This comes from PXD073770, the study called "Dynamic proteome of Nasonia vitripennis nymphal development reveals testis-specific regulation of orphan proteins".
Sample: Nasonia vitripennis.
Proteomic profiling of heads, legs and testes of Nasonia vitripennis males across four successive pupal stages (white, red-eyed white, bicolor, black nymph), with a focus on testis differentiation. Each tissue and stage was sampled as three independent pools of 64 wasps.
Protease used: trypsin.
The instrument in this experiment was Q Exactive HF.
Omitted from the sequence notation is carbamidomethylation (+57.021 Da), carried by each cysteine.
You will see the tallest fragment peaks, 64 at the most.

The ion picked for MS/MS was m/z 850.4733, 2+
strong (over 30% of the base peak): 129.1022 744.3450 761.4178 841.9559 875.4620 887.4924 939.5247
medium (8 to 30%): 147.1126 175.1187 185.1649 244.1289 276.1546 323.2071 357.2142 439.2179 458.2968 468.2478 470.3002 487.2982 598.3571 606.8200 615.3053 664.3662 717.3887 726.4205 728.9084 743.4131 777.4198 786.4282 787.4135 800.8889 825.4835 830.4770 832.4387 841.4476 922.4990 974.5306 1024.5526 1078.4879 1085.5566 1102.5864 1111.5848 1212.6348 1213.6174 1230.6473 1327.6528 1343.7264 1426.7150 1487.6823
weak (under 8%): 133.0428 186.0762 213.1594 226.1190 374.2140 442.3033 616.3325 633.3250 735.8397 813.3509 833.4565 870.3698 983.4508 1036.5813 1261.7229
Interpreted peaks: 129.1022 y1-H2O | 147.1126 y1 | 226.1190 b2-H2O | 244.1289 b2 | 276.1546 y2 | 323.2071 int(PPK) | 357.2142 b3 | 439.2179 y3 | 442.3033 a4 | 470.3002 b4 | 598.3571 b5 | 606.8200 y10-H2O²⁺ | 664.3662 y5 | 726.4205 b6 | 728.9084 y12²⁺ | 743.4131 y6-H2O | 761.4178 y6 | 777.4198 b13²⁺ | 786.4282 y13²⁺ | 825.4835 b7 | 841.9559 p-NH3²⁺ | 875.4620 y7 | 922.4990 b8-NH3 | 939.5247 b8 | 974.5306 y8 | 1036.5813 b9 | 1085.5566 y9-NH3 | 1102.5864 y9 | 1212.6348 y10-H2O | 1213.6174 y10-NH3 | 1230.6473 y10 | 1261.7229 b11 | 1343.7264 y11
ID: KDLLQQVNPPKYEK
Probability: 99%
Competing matches: none in contention
Formula: C77H126N20O23 | Calculated mass: 1698.9305 Da | Matched intensity: 60% | Cleavages seen: 12 of 13 | Precursor neutral mass: 1698.932 Da